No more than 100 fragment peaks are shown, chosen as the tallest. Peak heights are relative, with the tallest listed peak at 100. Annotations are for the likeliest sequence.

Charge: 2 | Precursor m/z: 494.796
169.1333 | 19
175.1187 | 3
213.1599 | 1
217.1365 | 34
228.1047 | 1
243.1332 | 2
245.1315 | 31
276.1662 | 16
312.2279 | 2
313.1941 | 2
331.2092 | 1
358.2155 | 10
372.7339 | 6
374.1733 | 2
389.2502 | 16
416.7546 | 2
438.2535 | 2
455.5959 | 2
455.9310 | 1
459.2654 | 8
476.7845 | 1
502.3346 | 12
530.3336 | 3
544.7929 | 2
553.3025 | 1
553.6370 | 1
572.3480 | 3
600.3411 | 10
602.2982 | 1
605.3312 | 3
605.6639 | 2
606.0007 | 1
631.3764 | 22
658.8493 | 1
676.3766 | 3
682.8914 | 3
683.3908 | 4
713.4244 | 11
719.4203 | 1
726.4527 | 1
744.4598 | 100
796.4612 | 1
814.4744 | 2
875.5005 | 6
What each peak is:
175.1187 y1
276.1662 y2
389.2502 y3
502.3346 y4
631.3764 y5
744.4598 y6
372.7339 y6(2+)
875.5005 y7
438.2535 y7(2+)
245.1315 b2
358.2155 b3
600.3411 b5
713.4244 b6
814.4744 b7
726.4527 y6-H2O
796.4612 b7-H2O
217.1365 a2
572.3480 a5
243.1332 int(LE)
374.1733 int(MLE)
Best candidate: IMLEILTR, 99%
Matched intensity: 81%
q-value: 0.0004
Residues the ladder does not order: none

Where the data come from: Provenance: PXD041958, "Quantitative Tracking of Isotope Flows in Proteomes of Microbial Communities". Sample details: organism: acid mine drainage microbial community; material: biofilm; time: time point 0; setting: laboratory bioreactor, 40 °C, aerobic. The proteins were cleaved with trypsin. Which instrument and fragmentation? LTQ Orbitrap Velos and CID.